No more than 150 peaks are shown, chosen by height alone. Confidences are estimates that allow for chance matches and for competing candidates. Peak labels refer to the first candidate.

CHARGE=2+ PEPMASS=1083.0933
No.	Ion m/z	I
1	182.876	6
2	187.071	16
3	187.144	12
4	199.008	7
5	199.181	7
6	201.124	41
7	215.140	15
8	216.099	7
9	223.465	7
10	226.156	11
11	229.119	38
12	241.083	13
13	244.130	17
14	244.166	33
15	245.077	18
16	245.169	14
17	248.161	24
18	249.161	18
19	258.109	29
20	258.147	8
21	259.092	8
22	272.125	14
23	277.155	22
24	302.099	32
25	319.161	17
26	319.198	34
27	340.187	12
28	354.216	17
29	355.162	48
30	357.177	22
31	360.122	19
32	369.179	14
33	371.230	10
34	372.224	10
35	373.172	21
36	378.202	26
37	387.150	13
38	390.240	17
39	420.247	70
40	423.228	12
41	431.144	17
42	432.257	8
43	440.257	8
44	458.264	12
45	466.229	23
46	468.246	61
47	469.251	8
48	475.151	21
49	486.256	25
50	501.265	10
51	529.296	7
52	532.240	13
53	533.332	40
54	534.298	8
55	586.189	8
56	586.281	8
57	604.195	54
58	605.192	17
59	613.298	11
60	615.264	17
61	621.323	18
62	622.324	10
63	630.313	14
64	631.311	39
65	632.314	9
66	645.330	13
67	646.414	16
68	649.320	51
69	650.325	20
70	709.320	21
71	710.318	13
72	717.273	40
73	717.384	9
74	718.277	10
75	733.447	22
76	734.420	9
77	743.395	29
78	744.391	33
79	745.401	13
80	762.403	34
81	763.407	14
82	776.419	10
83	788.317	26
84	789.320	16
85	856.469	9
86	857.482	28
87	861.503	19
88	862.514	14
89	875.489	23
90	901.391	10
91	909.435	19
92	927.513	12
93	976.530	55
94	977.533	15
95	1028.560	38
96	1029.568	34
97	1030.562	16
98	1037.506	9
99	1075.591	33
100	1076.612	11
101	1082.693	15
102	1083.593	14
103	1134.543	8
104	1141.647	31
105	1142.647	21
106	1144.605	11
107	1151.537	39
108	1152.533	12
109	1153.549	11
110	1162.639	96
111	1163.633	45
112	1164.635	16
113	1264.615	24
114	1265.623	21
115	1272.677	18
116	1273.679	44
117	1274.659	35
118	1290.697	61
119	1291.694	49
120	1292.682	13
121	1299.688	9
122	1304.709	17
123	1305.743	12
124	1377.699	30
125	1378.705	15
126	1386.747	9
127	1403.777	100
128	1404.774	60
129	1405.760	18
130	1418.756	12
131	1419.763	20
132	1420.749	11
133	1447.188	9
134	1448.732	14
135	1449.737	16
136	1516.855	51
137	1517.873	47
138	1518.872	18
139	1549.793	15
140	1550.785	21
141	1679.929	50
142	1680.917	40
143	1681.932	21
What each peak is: 187.144 [internal TL-CO], 201.124 [internal VT], 215.140 [internal TL], 216.099 [internal QS], 244.130 [a3+], 248.161 [y2+], 249.161 [internal LY-CO], 258.147 [internal GVT], 272.125 [b3+], 277.155 [internal LY], 319.198 [y3+], 355.162 [b4-H2O+], 371.230 [internal GVTL], 373.172 [b4+], 378.202 [internal TLY], 390.240 [internal LYL], 420.247 [y4+], 458.264 [a5+], 468.246 [b5-H2O+], 469.251 [b5-H2O+ isotope], 486.256 [b5+], 529.296 [y10-H2O++], 533.332 [y5+], 621.323 [a6+], 622.324 [a6+ isotope], 631.311 [b6-H2O+], 632.314 [b6-H2O+ isotope], 646.414 [y6+], 649.320 [b6+], 650.325 [b6+ isotope], 733.447 [y7+], 744.391 [b7-H2O+], 745.401 [b7-H2O+ isotope], 762.403 [b7+], 763.407 [b7+ isotope], 857.482 [b8-H2O+], 861.503 [y8+], 862.514 [y8+ isotope], 875.489 [b8+], 976.530 [y9+], 977.533 [y9+ isotope], 1075.591 [y10+], 1162.639 [y11+], 1163.633 [y11+ isotope], 1164.635 [y11+ 2nd isotope], 1272.677 [y12-H2O+], 1273.679 [y12-NH3+], 1290.697 [y12+], 1291.694 [y12+ isotope], 1386.747 [y13-NH3+], 1403.777 [y13+], 1404.774 [y13+ isotope], 1516.855 [y14+], 1679.929 [y15+]
Call: DGVTLYLLQSVDQSLLTATK
P(correct): 0.99
Not ruled out: none
Modifications: none
Formula: C96H161N23O33
Calculated monoisotopic mass: 2164.1627 Da
Precursor error: +4.3 ppm
Matched intensity: 51%
Protein match: Structural maintenance of chromosomes flexible hinge domain-containing protein 1 (Smchd1, Q6P5D8)
Species: Mus musculus
Residues whose order the peaks leave open: D1-V3, T19-K20

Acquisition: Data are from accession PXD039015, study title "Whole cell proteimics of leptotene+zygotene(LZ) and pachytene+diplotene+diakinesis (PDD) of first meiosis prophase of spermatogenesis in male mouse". Organism of origin: Mus musculus. Digest: trypsin. Measured on Q Exactive Plus (HCD).